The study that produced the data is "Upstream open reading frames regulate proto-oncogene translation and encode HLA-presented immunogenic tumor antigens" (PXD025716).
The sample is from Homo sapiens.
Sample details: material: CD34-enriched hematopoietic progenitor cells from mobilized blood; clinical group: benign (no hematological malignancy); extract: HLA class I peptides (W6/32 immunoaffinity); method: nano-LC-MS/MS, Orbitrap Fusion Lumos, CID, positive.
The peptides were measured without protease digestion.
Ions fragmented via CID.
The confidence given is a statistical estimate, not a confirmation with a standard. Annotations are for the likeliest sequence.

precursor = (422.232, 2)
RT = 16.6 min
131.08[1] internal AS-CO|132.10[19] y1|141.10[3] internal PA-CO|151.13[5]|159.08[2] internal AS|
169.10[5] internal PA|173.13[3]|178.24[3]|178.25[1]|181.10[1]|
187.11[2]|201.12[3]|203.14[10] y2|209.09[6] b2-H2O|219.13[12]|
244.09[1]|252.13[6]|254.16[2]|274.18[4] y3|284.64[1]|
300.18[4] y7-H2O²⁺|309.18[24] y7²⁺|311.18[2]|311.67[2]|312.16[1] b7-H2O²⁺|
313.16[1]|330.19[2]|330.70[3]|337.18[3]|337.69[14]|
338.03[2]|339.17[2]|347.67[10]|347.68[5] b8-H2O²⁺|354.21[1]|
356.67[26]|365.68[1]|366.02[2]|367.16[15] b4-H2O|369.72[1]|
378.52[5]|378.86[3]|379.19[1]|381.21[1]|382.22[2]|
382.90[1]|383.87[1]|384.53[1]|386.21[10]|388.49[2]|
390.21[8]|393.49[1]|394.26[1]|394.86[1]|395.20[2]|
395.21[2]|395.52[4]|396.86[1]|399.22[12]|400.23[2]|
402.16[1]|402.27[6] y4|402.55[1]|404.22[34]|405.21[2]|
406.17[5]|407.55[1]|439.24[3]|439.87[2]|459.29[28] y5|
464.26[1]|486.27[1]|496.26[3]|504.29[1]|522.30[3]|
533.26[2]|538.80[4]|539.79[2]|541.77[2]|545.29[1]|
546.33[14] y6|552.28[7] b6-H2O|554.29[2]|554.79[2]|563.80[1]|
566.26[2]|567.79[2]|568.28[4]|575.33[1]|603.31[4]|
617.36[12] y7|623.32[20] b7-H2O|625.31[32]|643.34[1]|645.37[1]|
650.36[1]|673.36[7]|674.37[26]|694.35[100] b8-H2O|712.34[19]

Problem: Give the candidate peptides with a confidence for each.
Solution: EPASGKAAL
Chance of being right: 99%

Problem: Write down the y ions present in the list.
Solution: y1, y2, y3, y4, y5, y6 and y7.

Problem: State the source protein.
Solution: Eukaryotic translation initiation factor 4E transporter (EIF4ENIF1, Q9NRA8), residues 715 to 723.

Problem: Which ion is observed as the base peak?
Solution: The annotation at m/z 694.35 is b8-H2O, which stands for the first 8 residues (EPASGKAA), charge 1+ after loss of water.